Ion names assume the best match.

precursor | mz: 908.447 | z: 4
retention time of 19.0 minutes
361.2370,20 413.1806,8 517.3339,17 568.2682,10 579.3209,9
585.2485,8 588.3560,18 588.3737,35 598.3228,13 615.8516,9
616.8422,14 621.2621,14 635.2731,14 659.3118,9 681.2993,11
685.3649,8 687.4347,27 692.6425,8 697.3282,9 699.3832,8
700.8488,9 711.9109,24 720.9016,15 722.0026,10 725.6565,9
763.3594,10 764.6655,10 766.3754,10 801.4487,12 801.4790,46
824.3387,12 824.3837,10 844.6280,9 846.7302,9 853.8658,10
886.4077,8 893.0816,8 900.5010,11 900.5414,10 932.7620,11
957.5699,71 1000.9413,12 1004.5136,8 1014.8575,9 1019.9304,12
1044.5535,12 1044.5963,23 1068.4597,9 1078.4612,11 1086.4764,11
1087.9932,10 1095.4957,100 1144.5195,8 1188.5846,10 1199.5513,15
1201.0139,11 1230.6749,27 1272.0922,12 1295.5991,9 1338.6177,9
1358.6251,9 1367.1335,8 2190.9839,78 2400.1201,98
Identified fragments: b21 at 2190.9839 | y10 at 957.5699 | y8 at 801.4790 | y6 at 588.3737 | y7 at 687.4347 | y12 at 1230.6749 | y14-H2O(2+) at 711.9109 | y11 at 1044.5963 | y5 at 517.3339 | y14(2+) at 720.9016 | b22(3+) at 763.3594 | y9 at 900.5414 | y12(2+) at 615.8516 | b22(2+) at 1144.5195
Proposed sequence: LGVN[+0.9840]PTSC[+57.0215]HGWVLGEHGDSSVPIWSGVNVAGVTLK
Posterior probability: 55%
Lower-ranked matches: LGVNPTSC[+57.0215]HGWVLGEHGDSSVPIWSGVNVAGVTLK selected as M+1, probability 15%

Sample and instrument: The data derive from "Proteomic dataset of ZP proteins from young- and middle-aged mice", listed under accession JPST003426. The biological material was derived from Mus musculus. Conditions of this sample: material: zona pellucida from MII oocytes. Proteolysis was carried out with trypsin.